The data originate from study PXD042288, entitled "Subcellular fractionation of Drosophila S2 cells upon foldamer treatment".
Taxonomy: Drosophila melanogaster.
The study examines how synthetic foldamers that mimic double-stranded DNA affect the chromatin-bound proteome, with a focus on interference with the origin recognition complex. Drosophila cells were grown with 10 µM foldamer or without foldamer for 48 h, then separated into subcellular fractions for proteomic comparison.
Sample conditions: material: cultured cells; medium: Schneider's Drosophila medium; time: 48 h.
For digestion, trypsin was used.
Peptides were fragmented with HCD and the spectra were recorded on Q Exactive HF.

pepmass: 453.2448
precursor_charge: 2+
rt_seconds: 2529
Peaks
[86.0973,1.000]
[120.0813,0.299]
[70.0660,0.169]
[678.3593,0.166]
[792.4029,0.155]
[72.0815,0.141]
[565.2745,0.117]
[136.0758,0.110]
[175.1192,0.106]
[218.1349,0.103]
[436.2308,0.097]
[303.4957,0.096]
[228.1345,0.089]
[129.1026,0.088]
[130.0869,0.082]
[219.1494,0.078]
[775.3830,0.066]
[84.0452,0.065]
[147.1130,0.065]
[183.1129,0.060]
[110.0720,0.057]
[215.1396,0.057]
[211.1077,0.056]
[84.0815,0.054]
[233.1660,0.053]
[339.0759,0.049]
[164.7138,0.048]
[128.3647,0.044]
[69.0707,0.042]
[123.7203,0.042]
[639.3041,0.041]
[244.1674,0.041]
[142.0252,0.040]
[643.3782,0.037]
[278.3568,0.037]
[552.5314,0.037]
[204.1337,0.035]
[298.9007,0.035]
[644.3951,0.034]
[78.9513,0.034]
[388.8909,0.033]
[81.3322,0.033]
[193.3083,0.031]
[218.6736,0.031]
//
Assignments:
mz,ion
84.0452,immonium E-H2O
86.0973,immonium L/I
120.0813,immonium F
175.1192,y1
211.1077,b2-NH3
228.1345,b2
436.2308,y3
565.2745,y4
678.3593,y5
792.4029,y6
Candidate sequences:
1. INLENFR: 99%
Bond coverage: 5 of 6; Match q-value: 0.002; Residues the ladder does not order: N5-F6